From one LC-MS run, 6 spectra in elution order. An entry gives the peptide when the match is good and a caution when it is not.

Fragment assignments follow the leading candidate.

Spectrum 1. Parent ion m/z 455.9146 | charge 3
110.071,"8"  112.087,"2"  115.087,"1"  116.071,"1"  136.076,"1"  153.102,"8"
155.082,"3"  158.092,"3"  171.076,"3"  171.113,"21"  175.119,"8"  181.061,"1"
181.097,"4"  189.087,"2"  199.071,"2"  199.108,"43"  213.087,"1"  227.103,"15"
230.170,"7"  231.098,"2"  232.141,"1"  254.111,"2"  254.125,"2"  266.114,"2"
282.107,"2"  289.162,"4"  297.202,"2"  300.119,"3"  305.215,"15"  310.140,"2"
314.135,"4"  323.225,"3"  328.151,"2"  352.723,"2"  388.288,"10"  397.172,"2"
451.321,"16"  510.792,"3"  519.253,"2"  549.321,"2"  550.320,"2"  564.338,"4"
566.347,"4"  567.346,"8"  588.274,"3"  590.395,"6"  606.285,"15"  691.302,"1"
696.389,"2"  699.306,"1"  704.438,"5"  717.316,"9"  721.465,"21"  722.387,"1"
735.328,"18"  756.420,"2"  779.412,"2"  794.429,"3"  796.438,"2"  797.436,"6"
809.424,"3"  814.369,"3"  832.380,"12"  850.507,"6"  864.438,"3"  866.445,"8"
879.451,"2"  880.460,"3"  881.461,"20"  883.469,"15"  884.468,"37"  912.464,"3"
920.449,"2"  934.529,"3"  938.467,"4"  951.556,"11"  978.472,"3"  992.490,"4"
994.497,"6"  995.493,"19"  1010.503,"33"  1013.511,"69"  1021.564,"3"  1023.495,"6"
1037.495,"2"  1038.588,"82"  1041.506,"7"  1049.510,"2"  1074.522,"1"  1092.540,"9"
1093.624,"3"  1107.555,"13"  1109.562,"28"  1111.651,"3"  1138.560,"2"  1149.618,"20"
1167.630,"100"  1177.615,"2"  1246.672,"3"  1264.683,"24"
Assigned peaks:
- 451.321: y1 +K(tmtpro)
- 721.465: y3 +NR
- 850.507: y4 +E
- 951.556: y5 +T
- 1038.588: y6 +S
- 1167.630: y7 +E
- 1264.683: y8 +P
- 199.108: b2 +TP
- 328.151: b3 +E
- 590.395: y2-NH3
- 704.438: y3-NH3
- 352.723: y3-NH3^2+
- 934.529: y5-NH3
- 1021.564: y6-NH3
- 510.792: y6-H2O^2+
- 1149.618: y7-H2O
- 1246.672: y8-H2O
- 181.097: b2-H2O
- 310.140: b3-H2O
- 397.172: b4-H2O
- 171.113: a2
- 171.076: int. ST-H2O
- 189.087: int. ST
- 213.087: int. TE-H2O
- 227.103: int. PE
- 231.098: int. TE
- 314.135: int. PES
- 112.087: imm. R-NH3
- 305.215: tag ion
Peptide candidates:
  TPESTENRK(tmtpro) - 99%

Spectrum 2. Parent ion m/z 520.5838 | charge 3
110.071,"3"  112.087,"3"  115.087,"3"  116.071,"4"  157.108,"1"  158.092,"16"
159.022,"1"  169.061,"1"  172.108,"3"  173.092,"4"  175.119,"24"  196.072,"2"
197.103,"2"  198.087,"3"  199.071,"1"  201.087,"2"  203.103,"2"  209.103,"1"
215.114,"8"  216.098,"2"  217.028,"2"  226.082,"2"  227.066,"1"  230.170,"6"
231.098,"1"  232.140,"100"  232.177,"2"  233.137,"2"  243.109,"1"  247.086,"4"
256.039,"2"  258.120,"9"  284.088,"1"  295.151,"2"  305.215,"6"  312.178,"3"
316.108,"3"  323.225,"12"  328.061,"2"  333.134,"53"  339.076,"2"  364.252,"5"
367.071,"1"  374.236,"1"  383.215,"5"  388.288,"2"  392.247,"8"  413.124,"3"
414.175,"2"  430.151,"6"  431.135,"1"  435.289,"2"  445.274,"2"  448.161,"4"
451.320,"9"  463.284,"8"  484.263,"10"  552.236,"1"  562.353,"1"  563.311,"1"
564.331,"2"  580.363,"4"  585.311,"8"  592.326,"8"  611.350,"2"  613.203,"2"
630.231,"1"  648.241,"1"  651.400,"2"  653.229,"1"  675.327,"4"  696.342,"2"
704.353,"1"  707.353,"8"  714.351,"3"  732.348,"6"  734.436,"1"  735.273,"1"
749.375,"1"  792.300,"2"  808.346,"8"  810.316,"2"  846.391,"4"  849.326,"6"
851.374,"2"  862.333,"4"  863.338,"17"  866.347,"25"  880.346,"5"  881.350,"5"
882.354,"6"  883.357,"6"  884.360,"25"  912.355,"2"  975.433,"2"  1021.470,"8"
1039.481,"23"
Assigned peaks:
- 175.119: y1 +R
- 312.178: y2 +H
- 383.215: y3 +A
- 484.263: y4 +T
- 585.311: y5 +T
- 714.351: y6 +E
- 749.375: b5
- 846.391: b6 +N(-nh3)
- 975.433: b7 +E
- 157.108: y1-H2O
- 158.092: y1-NH3
- 295.151: y2-NH3
- 696.342: y6-H2O
- 675.327: b4-NH3
- 732.348: b5-NH3
- 110.071: imm. H
- 112.087: imm. R-NH3
- 305.215: tag ion
Peptide candidates:
  (tmtpro)-QGDSGN(-nh3)ETTAHR - 60%
  (tmtpro)-Q(-nh3)GDSGNETTAHR - 10%

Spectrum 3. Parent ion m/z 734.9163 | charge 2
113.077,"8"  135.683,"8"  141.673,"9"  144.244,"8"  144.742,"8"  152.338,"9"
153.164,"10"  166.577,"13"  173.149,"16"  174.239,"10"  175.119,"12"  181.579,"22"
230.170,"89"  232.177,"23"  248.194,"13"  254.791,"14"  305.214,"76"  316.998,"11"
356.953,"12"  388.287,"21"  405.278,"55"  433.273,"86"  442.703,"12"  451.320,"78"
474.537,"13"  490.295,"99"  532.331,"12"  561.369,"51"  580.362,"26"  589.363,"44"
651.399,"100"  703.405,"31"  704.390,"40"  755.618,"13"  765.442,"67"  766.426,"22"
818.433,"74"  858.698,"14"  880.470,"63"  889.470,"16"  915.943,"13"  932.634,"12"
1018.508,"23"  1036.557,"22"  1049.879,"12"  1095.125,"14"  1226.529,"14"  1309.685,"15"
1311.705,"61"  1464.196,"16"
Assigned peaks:
- 451.320: y1 +K(tmtpro)
- 580.362: y2 +E
- 651.399: y3 +A
- 766.426: y4 +N(deam)
- 880.470: y5 +N
- 1036.557: y7 +GV
- 433.273: b1 +(tmtpro)-Q
- 490.295: b2 +G
- 589.363: b3 +V
- 703.405: b4 +N
- 818.433: b5 +N(deam)
- 889.470: b6 +A
- 1018.508: b7 +E
- 405.278: a1
- 561.369: a3
- 305.214: tag ion
Peptide candidates:
  (tmtpro)-QGVNN(deam)AEK(tmtpro) - 60%
  (tmtpro)-QGVN(deam)NAEK(tmtpro) - 40%

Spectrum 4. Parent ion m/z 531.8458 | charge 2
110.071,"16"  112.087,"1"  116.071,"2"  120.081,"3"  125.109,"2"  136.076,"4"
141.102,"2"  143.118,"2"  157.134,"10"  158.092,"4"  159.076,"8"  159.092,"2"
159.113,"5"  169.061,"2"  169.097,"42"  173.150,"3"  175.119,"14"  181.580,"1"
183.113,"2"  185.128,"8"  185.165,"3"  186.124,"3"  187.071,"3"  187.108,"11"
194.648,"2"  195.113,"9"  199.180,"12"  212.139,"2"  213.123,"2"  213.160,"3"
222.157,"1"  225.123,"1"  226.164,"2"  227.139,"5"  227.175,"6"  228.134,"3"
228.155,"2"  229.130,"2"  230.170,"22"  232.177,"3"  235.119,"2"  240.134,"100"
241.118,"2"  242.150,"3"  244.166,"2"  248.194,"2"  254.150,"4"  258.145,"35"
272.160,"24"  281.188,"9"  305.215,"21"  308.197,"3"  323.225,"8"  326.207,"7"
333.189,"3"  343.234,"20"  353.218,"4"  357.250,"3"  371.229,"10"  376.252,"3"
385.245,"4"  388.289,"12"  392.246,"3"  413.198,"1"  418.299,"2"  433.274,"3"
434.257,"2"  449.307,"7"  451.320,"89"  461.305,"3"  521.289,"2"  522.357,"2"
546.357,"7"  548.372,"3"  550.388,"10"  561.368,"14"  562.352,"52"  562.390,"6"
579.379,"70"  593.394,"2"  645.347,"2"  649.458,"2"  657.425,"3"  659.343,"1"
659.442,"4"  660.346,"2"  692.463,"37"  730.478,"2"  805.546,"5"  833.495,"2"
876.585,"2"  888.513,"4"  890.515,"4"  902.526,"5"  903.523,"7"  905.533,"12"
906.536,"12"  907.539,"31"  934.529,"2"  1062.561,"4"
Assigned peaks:
- 451.320: y1 +K(tmtpro)
- 579.379: y2 +Q
- 692.463: y3 +I
- 805.546: y4 +L
- 876.585: y5 +A
- 187.108: b2 +VS
- 258.145: b3 +A
- 371.229: b4 +L
- 561.368: y2-H2O
- 562.352: y2-NH3
- 169.097: b2-H2O
- 240.134: b3-H2O
- 353.218: b4-H2O
- 159.113: a2
- 343.234: a4
- 157.134: int. AL-CO
- 159.076: int. SA
- 185.128: int. AL
- 199.180: int. LI-CO
- 227.175: int. LI
- 242.150: int. IQ
- 254.150: int. SAL-H2O
- 272.160: int. SAL
- 385.245: int. SALI
- 305.215: tag ion
Peptide candidates:
  VSALIQK(tmtpro) - 95%

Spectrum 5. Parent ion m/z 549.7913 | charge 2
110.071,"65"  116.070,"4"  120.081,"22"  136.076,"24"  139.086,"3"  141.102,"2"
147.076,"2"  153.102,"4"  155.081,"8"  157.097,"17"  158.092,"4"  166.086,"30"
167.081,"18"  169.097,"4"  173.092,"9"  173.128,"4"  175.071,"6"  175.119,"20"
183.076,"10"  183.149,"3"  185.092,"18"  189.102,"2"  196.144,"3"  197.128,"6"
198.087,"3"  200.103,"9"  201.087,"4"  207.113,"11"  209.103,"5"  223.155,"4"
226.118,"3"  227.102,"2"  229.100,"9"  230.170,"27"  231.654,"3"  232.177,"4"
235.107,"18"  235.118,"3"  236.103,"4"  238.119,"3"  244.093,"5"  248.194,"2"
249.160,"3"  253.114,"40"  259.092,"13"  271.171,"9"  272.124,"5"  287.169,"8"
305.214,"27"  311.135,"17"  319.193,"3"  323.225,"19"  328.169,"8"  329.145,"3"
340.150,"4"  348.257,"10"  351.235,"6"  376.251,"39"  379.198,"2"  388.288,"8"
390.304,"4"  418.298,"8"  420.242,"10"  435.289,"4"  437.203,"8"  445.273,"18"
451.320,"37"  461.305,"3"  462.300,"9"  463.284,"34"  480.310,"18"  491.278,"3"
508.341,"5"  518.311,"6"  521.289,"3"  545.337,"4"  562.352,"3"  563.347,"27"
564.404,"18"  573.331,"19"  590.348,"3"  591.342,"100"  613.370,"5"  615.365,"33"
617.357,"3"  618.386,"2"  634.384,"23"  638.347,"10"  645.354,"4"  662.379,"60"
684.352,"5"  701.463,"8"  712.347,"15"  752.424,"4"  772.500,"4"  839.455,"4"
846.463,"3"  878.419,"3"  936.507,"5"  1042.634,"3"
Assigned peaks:
- 166.086: y1 +F
- 340.150: y3 +SS
- 437.203: y4 +P
- 376.251: b1 +(tmtpro)-A
- 463.284: b2 +S
- 591.342: b3 +Q
- 662.379: b4 +A
- 846.463: b6 +PS
- 235.107: y2-H2O
- 445.273: b2-H2O
- 573.331: b3-H2O
- 645.354: b4-NH3
- 348.257: a1
- 435.289: a2
- 563.347: a3
- 634.384: a4
- 272.124: int. PSS
- 120.081: imm. F
- 305.214: tag ion
Peptide candidates:
  (tmtpro)-ASQAPSSF - 99%

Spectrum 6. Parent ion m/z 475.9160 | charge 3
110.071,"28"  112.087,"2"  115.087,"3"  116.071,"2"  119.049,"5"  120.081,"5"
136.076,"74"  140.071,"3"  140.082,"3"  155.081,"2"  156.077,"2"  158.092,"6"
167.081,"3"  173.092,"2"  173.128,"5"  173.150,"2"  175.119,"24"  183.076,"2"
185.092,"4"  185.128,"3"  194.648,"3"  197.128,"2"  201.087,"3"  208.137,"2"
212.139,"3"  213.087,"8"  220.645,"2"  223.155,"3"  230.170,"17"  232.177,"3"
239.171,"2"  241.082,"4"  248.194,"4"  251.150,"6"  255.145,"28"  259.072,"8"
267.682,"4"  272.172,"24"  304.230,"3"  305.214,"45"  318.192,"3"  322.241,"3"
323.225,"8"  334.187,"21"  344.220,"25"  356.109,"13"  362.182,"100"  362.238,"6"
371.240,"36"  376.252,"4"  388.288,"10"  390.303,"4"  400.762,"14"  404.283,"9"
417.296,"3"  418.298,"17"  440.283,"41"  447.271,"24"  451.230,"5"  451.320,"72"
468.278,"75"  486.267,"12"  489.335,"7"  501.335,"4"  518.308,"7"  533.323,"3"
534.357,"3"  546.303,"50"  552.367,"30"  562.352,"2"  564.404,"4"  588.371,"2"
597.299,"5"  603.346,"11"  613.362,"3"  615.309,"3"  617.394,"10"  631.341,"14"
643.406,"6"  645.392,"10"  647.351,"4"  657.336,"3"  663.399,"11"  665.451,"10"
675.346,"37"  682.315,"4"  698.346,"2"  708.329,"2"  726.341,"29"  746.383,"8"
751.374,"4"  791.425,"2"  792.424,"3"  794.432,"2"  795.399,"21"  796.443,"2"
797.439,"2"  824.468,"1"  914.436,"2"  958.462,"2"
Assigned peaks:
- 175.119: y1 +R
- 272.172: y2 +P
- 371.240: y3 +V
- 486.267: y4 +D
- 615.309: y5 +E
- 698.346: y6 +T(-h2o)
- 795.399: y7 +P
- 958.462: y8 +Y
- 468.278: b1 +(tmtpro)-Y
- 631.341: b2 +Y
- 158.092: y1-NH3
- 255.145: y2-NH3
- 597.299: y5-H2O
- 440.283: a1
- 603.346: a2
- 112.087: imm. R-NH3
- 136.076: imm. Y
- 305.214: tag ion
Peptide candidates:
  (tmtpro)-YYPT(-h2o)EDVPR - 85%

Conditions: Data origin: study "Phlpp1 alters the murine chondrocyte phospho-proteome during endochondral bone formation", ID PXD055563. The sample material stems from Mus musculus. Sample conditions: material: chondrocytes; extract: total protein (unenriched); fraction: 08. Digestion was done with trypsin. MS used: Orbitrap Fusion Lumos.